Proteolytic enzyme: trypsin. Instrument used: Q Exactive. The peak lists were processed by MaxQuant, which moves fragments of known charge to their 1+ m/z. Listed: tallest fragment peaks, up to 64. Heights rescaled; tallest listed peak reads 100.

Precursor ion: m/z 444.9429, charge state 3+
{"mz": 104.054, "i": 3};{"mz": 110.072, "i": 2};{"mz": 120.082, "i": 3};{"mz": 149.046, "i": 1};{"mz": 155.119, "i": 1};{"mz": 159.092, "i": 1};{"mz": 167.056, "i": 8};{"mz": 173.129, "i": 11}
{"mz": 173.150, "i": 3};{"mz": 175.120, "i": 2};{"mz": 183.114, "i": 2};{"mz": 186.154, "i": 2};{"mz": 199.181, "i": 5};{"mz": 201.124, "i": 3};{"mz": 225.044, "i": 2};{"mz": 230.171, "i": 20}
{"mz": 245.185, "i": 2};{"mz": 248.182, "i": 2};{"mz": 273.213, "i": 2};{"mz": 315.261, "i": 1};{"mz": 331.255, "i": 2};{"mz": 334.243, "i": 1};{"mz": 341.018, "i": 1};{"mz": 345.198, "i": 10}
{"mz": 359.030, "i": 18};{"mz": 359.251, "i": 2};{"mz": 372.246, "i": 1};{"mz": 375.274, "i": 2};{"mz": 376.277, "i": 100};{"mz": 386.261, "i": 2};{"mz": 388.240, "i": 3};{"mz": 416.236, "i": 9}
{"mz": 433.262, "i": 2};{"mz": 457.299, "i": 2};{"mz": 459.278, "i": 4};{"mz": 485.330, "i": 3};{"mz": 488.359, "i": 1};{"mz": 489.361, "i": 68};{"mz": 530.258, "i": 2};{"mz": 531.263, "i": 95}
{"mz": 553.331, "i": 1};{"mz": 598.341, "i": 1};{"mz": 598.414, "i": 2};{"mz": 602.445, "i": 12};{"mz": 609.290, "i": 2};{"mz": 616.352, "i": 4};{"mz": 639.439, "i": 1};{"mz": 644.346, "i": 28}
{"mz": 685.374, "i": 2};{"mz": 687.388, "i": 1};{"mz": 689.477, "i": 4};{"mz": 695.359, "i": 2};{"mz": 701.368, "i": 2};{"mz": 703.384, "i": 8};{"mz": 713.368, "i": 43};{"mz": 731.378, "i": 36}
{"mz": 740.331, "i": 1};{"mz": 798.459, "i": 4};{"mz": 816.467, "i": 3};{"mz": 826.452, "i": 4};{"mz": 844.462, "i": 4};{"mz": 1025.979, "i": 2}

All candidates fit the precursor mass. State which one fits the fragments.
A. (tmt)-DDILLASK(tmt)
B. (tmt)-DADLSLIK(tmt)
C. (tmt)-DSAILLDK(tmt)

Select B ((tmt)-DADLSLIK(tmt)).

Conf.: confident, 99%
Annotation: int LS-28 = 173.13; int LS-18 = 183.11; int LS = 201.12; intact tag = 230.17; y2(2+) = 245.19; b1 = 345.20; y1-17 = 359.25; y1 = 376.28; a2 = 388.24; b2 = 416.24; y2 = 489.36; b3 = 531.26; y3 = 602.45; a4 = 616.35; b4 = 644.35; y4 = 689.48; a5 = 703.38; b5-18 = 713.37; b5 = 731.38; a6 = 816.47; b6-18 = 826.45; b6 = 844.46